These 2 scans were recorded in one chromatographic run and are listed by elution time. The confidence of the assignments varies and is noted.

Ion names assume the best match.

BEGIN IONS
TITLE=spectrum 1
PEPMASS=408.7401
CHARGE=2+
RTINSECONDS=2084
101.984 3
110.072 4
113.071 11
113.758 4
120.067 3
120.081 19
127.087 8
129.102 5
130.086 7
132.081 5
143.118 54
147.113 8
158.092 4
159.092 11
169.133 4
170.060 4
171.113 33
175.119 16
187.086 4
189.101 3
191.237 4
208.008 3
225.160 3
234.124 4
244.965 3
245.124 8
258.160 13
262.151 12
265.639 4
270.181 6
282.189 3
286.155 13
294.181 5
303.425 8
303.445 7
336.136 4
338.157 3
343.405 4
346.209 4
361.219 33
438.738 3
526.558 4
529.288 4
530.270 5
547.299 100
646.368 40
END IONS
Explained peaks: 175.119 y(1); 262.151 y(2); 361.219 y(3); 547.299 y(4); 646.368 y(5); 171.113 b(2); 270.181 b(3); 158.092 y(1)-NH3; 245.124 y(2)-NH3; 529.288 y(4)-H2O; 530.270 y(4)-NH3; 265.639 y(4)-NH3^2+; 143.118 a(2); 258.160 internal-VW-CO; 286.155 internal-VW; 159.092 W immonium
Peptide call: GLVWVSR 0.80

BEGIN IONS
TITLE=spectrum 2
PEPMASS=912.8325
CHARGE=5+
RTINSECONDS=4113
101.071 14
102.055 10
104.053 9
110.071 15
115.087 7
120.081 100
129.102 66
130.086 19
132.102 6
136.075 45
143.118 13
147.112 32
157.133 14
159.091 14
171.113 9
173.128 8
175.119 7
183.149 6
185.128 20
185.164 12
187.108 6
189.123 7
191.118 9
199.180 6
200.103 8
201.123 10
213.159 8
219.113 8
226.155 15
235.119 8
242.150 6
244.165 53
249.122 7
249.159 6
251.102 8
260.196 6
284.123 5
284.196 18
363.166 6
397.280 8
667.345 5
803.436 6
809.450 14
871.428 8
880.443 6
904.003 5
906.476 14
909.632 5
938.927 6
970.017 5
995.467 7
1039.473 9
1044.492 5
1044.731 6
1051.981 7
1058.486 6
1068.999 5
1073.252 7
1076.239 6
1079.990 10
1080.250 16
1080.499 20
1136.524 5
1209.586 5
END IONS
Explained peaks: none
Peptide call: unidentified

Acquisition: Species listed for the study: Homo sapiens and Mycobacterium tuberculosis H37Rv. EBC lyophilised; 35 µg protein in 5% SDS, TCEP/chloroacetamide, S-Trap trypsin digestion; nanoLC C18 50 cm, 60 min gradient, Q Exactive HF-X DDA top12 HCD; Mascot search against human and M. tuberculosis H37Rv. Experimental condition: material: exhaled breath condensate; extract: total protein, trypsin digest. Peptides were generated by digestion with trypsin. Instrument for these spectra: Q Exactive HF-X.